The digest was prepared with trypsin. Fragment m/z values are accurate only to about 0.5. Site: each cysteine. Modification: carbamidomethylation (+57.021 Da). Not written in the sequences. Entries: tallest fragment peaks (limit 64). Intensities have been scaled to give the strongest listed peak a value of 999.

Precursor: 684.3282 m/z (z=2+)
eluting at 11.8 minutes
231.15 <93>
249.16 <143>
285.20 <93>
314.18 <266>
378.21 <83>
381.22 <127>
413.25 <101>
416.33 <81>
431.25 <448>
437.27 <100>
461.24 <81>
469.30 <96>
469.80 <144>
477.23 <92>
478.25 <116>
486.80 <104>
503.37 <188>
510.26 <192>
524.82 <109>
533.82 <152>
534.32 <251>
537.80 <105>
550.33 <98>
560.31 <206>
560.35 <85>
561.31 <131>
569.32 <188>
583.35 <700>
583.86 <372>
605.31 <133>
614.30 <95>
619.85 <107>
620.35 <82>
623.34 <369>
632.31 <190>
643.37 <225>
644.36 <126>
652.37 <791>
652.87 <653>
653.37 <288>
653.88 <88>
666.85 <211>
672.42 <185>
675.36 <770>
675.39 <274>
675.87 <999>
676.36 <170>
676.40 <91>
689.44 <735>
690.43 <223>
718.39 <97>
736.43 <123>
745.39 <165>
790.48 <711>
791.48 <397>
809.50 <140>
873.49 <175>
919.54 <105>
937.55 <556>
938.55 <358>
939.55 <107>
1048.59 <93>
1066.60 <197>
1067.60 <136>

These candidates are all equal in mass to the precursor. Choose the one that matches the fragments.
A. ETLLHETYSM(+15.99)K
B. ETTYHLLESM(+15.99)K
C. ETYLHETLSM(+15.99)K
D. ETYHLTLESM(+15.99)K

Best fit: B

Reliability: 99%
Matched peaks: 381.22: y3, 510.26: y4, 623.34: y5, 736.43: y6, 873.49: y7, 437.27: y7++, 569.32: y9++, 619.85: y10++, 231.15: b2, 632.31: b5, 745.39: b6, 605.31: y5-H2O, 718.39: y6-H2O, 314.18: b3-H2O, 477.23: b4-H2O, 614.30: b5-H2O, 675.36: p-H2O++